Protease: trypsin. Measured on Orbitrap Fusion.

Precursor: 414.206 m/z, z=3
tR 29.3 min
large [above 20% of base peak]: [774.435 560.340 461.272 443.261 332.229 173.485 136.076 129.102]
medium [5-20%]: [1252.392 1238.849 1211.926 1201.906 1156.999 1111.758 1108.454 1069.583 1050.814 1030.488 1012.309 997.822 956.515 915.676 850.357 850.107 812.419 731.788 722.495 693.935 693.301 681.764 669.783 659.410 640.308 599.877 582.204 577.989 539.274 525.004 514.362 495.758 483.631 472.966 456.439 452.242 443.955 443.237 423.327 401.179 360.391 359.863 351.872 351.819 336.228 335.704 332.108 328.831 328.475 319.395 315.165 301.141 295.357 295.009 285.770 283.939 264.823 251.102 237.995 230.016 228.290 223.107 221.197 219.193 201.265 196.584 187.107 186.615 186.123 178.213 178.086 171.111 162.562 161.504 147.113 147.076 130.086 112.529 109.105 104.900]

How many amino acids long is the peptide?
The peptide has 11 residues.

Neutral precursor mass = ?
It is 1239.596 Da, since (m/z − 1.00728) × 3 gives that value.

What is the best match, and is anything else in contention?
YSSEDVVEGKK (99%)

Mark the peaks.
129.102 -> y1-H2O, 130.086 -> y1-NH3, 136.076 -> imm Y, 147.113 -> y1, 223.107 -> a2, 251.102 -> b2, 315.165 -> int. EGK, 332.108 -> int. SED, 332.229 -> y3, 443.237 -> y8-H2O(2+), 443.261 -> y4-H2O, 452.242 -> y8(2+), 461.272 -> y4, 495.758 -> y9(2+), 539.274 -> y10(2+), 560.340 -> y5, 582.204 -> b5, 659.410 -> y6, 774.435 -> y7

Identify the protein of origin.
starch synthase (CHLRE_06g282000v5, A0A2K3DPQ2), residues 1022 to 1032 (not unique: other genes encoding it, 1).

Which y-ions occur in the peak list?
y1, y3, y4, y5, y6, y7, y8, y9 and y10.

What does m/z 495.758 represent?
Assignment for m/z 495.758: y9(2+), i.e. the last 9 residues (SEDVVEGKK), charge 2+.